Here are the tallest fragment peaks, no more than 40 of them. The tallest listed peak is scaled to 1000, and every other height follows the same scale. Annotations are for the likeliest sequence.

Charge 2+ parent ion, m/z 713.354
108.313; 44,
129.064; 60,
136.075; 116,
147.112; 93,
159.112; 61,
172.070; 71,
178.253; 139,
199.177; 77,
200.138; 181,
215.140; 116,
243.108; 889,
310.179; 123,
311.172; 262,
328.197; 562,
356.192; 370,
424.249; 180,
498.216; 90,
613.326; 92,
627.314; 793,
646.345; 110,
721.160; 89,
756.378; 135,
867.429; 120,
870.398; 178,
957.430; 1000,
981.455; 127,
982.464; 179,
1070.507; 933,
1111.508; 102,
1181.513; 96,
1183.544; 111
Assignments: [(147.11, "y_1"), (310.18, "y_2"), (627.31, "y_5"), (870.40, "y_7"), (957.43, "y_8"), (1070.51, "y_9"), (129.06, "b_2"), (243.11, "b_3"), (356.19, "b_4"), (328.20, "a_4"), (172.07, "GN internal"), (136.08, "Imm-Y")]
Plausible peptides: {"AGNIISNEPGYYK": "firm, 99%"}
Formula: C64H96N16O21 | Intensity explained: 69% | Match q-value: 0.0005 | Measured neutral mass: 1424.693 Da

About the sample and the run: Experimental condition: organism: Saccharomyces cerevisiae. enzyme=trypsin. Acquired with HCD fragmentation.